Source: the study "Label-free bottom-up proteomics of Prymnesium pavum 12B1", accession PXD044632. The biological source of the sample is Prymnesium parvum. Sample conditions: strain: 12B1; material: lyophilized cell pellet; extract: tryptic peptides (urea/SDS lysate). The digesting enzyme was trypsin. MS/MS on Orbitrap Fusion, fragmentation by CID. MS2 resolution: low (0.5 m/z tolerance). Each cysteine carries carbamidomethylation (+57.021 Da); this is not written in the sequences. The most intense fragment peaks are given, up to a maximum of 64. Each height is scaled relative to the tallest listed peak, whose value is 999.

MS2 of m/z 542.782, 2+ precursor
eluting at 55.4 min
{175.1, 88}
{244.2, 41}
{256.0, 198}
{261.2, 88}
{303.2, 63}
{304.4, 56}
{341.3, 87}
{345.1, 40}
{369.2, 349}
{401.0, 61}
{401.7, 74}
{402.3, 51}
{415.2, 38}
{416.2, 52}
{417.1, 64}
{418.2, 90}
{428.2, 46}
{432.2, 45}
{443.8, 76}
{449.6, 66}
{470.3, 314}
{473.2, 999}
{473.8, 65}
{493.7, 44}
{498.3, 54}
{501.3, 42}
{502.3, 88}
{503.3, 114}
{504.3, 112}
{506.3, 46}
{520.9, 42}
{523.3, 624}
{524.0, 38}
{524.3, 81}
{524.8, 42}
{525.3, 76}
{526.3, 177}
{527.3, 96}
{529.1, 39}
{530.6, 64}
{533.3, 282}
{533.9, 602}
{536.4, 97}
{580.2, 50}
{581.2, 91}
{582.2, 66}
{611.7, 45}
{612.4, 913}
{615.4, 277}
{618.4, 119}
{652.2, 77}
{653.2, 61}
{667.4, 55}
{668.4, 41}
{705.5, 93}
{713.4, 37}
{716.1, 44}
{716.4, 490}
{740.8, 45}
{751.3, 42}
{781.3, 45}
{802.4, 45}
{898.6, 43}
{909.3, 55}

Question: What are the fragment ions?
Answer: {"244.2": "y2-NH3", "256.0": "b3", "261.2": "y2", "341.3": "a4", "369.2": "b4", "415.2": "y8++", "443.8": "y9++", "470.3": "b5", "473.2": "y4", "523.3": "b6-H2O", "526.3": "y5-H2O", "533.9": "parent-H2O++", "612.4": "b7", "615.4": "y6", "716.4": "y7"}

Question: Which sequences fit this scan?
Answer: [Formyl]-AVGITAAPDNK
Confidence: fairly high